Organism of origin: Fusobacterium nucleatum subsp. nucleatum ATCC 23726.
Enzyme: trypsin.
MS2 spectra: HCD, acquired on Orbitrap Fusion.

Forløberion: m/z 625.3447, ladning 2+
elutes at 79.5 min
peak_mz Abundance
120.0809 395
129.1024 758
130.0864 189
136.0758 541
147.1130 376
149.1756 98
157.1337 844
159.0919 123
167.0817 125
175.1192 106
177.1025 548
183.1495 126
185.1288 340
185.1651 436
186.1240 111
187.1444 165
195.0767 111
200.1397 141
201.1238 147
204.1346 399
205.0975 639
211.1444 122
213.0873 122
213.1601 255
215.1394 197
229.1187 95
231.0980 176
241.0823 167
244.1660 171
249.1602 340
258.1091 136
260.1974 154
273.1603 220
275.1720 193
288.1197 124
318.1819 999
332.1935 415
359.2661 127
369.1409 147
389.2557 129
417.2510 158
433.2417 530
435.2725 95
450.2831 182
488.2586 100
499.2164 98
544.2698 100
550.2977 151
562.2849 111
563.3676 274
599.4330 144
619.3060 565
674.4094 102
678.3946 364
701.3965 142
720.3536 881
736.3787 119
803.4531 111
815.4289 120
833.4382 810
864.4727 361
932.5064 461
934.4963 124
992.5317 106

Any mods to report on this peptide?
No, none.

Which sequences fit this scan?
GFIVLTGETGAGK (near certain, 99%)

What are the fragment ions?
147.11 y1 | 204.13 y2 | 275.17 y3 | 332.19 y4 | 433.24 y5 | 562.28 y6 | 619.31 y7 | 720.35 y8 | 833.44 y9 | 932.51 y10 | 205.10 b2 | 318.18 b3 | 417.25 b4 | 129.10 y1-H2O | 130.09 y1-NH3 | 186.12 y2-H2O | 544.27 y6-H2O | 815.43 y9-H2O | 177.10 a2 | 389.26 a4 | 185.17 int. IV-CO | 187.14 int. LT-CO | 213.09 int. ET-H2O | 213.16 int. IV | 215.14 int. LT | 231.10 int. ET | 288.12 int. TGE | 120.08 imm. F
Looks chimeric with: AIEMETDVVIK/2 at m/z 624.33, with 185.13 b2 | 260.20 y2 | 359.27 y3 | 674.41 y6 | 803.45 y7 | 934.50 y8